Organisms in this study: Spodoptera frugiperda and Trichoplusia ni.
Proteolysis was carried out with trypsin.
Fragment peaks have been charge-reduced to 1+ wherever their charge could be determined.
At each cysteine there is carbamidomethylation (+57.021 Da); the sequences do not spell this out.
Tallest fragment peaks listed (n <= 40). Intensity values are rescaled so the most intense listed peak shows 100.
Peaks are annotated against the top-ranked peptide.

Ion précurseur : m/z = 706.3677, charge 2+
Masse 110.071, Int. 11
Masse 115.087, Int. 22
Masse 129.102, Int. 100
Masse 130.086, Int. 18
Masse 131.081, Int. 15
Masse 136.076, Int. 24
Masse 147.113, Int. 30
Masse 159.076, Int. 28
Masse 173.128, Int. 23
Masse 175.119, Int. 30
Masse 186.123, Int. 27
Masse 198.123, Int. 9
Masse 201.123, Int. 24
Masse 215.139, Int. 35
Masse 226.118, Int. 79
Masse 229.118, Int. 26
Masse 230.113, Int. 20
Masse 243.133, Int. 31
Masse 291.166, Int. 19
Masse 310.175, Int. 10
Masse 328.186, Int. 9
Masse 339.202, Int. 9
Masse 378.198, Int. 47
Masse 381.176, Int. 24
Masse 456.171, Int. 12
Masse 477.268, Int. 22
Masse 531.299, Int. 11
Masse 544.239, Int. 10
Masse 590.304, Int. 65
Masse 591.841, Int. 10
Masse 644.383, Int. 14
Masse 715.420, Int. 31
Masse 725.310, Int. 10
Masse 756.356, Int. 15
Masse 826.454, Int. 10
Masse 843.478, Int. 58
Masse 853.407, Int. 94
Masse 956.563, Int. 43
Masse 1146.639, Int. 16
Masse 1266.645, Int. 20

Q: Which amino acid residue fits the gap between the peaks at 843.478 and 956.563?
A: Spacing 113.085 -> leucine or isoleucine (L/I), residue mass 113.084.

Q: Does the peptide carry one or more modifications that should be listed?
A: No, none.

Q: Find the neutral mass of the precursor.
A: That works out to 1410.721 Da: (m/z − 1.00728) × 2.

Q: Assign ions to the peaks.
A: y(1) +R (175.119), y(4) +NNK (531.299), y(5) +L (644.383), y(6) +A (715.420), y(7) +Q (843.478), y(8) +I (956.563), b(4) (456.171), y(7)-NH3 (826.454)

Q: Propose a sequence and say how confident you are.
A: {"DDPQIQALNNKR": "99%"}

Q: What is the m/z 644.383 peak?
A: m/z 644.383 = y(5); the last 5 residues (LNNKR), charge 1+.

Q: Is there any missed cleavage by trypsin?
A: The enzyme failed to cut after K11, giving a count of 1.

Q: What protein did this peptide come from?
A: ATP-dependent RNA helicase SUV3 homolog, mitochondrial (SFRICE_000004, A0A2H1VGU2, Spodoptera frugiperda), residues 701 to 712; it is shared, with other genes numbering 1.